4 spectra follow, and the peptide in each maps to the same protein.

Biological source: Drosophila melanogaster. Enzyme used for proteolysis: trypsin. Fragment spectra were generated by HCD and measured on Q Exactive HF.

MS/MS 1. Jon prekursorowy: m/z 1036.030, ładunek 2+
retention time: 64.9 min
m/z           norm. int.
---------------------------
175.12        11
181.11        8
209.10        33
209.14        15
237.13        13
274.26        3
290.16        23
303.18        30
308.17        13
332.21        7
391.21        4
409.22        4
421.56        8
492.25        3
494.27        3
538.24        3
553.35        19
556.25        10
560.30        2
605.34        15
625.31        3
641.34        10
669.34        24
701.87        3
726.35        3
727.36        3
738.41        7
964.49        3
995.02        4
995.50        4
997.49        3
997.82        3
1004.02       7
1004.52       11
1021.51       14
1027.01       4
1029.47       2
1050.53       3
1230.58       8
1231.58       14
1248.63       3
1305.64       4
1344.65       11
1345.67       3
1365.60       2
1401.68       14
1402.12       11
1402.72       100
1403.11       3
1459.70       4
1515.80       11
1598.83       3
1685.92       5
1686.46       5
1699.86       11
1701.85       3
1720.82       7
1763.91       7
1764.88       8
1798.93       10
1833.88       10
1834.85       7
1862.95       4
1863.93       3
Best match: HAVTM(ox)LPGGGIGPELMGYVR
Confidence in the match: almost certain
Peak assignments:
1402.72	y14
209.10	b2
669.34	b6
290.16	b3-H2O
605.34	b6-CH4SO
1021.51	y9
308.17	b3
1004.52	prec-CH4SO++ isotope
1515.80	y15
175.12	y1
556.25	b5
641.34	a6
181.11	a2
738.41	y6
1004.02	prec-CH4SO++
1763.91	y17
1305.64	y13
409.22	b4
391.21	b4-H2O
1027.01	prec-H2O++
1862.95	y18
964.49	y8
1248.63	y12
701.87	y14++
1598.83	y16-CH4SO
538.24	b5-H2O
494.27	y4
1050.53	b11
625.31	y5

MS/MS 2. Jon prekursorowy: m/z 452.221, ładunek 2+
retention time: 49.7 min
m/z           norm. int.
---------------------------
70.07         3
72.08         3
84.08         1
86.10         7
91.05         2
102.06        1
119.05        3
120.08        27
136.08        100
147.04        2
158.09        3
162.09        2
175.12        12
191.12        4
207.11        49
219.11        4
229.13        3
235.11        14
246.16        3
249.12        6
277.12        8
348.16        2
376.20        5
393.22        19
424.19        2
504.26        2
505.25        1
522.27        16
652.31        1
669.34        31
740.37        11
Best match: YAFEFAR
Confidence in the match: almost certain
Peak assignments:
136.08	imm(Y)
207.11	a2
669.34	y5
120.08	imm(F)
393.22	y3
522.27	y4
235.11	b2
175.12	y1
740.37	y6
277.12	int. FE
249.12	int. FE-CO
376.20	y3-NH3
191.12	int. AF-CO
219.11	int. AF
246.16	y2
229.13	y2-NH3
158.09	y1-NH3
504.26	y4-H2O
348.16	int. AFE
424.19	int. FEF
652.31	y5-NH3
505.25	y4-NH3
102.06	imm(E)

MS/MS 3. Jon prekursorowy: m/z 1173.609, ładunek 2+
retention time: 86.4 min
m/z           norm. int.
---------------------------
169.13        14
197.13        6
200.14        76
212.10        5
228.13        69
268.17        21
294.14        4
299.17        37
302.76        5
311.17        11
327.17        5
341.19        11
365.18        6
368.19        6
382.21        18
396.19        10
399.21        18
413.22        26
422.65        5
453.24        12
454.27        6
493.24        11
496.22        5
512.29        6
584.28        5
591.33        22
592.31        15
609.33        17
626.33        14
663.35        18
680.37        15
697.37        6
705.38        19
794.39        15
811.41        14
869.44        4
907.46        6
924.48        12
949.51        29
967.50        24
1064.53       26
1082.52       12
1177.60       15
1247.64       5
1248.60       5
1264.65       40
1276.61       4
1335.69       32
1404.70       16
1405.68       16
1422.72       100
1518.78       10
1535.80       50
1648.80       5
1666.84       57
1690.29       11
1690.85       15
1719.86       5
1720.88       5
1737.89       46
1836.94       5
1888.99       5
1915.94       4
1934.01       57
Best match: NIANPVAMISASIDMLNHLGHK
Confidence in the match: almost certain
Peak assignments:
1422.72	y13
200.14	a2
228.13	b2
1666.84	y15
1934.01	y18
1535.80	y14
1737.89	y16
1264.65	y11
299.17	b3
1335.69	y12
949.51	y8
1064.53	y9
413.22	b4
967.50	y18++
591.33	y5
268.17	int. PVA
705.38	y6
399.21	int. PVAM
663.35	b7-NH3
382.21	int. ANPV
609.33	b6
1405.68	y13-NH3
1404.70	y13-H2O
1177.60	y10
794.39	b8-NH3
680.37	b7
592.31	b6-NH3
169.13	int. PV-CO
811.41	b8
341.19	y3
493.24	b5-NH3
311.17	int. NPV
396.19	b4-NH3
1518.78	y14-NH3
197.13	int. PV
512.29	int. PVAMI
907.46	b9-NH3
454.27	y4
1720.88	y16-NH3
1247.64	y11-NH3
1719.86	y16-H2O
212.10	int. NP
1836.94	y17
869.44	y16++

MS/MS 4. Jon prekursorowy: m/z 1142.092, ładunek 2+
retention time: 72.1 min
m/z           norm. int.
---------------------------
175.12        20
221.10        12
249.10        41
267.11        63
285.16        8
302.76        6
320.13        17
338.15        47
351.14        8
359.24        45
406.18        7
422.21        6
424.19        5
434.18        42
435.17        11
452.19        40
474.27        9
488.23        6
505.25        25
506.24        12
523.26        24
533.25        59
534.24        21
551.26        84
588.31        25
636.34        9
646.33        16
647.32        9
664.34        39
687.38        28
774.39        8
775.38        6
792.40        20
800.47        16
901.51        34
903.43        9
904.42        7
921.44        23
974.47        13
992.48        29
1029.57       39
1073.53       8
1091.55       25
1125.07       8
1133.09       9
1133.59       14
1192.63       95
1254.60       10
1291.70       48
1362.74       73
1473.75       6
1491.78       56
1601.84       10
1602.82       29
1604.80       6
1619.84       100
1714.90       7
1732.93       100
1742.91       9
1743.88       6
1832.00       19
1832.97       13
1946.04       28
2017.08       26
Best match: EHANVIQEAVYQTIVNDAIR
Confidence in the match: almost certain
Peak assignments:
1732.93	y15
1619.84	y14
1192.63	y10
551.26	b5
1362.74	y12
267.11	b2
533.25	b5-H2O
1491.78	y13
1291.70	y11
338.15	b3
359.24	y3
434.18	b4-H2O
249.10	b2-H2O
452.19	b4
664.34	b6
1029.57	y9
901.51	y8
992.48	b9
1602.82	y14-NH3
1946.04	y17
687.38	y6
2017.08	y18
588.31	y5
1091.55	b10
523.26	a5
921.44	b8
792.40	b7
175.12	y1
1832.00	y16
320.13	b3-H2O
646.33	b6-H2O
800.47	y7
1133.59	prec-NH3++
974.47	b9-H2O
1254.60	b11
1601.84	y14-H2O
647.32	b6-NH3
636.34	a6
903.43	b8-H2O
1133.09	prec-H2O++
474.27	y4
774.39	b7-H2O
285.16	int. ANV
1073.53	b10-H2O
904.42	b8-NH3
1714.90	y15-H2O
422.21	int. HANV
775.38	b7-NH3
424.19	a4

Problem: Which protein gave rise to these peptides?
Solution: Isocitrate dehydrogenase (NAD(+)) 3 non-catalytic subunit gamma, isoform A (Idh3g, Q8MT18).

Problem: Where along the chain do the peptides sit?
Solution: HAVTMLPGGGIGPELMGYVR (58-77), YAFEFAR (206-212), NIANPVAMISASIDMLNHLGHK (324-345), EHANVIQEAVYQTIVNDAIR (346-365).

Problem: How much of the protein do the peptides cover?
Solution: 17%, that is 69 of 402 residues.